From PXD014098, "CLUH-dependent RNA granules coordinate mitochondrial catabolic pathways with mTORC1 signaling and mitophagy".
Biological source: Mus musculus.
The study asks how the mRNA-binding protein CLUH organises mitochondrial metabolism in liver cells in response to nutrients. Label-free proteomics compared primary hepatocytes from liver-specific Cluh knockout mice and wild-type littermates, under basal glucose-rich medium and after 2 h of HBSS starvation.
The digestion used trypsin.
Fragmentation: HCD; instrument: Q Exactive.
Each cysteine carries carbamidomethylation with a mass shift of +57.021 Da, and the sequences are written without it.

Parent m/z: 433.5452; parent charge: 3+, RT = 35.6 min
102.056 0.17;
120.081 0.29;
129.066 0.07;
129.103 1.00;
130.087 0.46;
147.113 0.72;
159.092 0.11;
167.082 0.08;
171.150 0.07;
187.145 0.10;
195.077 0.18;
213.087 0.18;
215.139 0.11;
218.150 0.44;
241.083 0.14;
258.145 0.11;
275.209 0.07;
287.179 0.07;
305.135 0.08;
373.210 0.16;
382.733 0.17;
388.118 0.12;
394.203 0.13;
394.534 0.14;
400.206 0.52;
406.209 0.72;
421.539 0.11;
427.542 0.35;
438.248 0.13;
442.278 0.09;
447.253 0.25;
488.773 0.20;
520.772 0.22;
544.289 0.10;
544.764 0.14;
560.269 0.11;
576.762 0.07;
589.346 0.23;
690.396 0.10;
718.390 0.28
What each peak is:
102.06,a1
120.08,Imm-F
129.10,y1-H2O
130.09,y1-NH3
147.11,y1
159.09,Imm-W
241.08,b2-H2O
275.21,y2
382.73,y5++
388.12,b3-H2O
427.54,parent-H2O+++
438.25,y6-H2O++
447.25,y6++
488.77,y7-CH4SO++
520.77,y7++
576.76,b8++
Likeliest peptide: EEM(ox)ERFWKK [99%]
Calculated mass: 1297.6125 Da | Matched intensity: 51% | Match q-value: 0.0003 | Organism: Mus musculus | Neutral mass: 1297.614 Da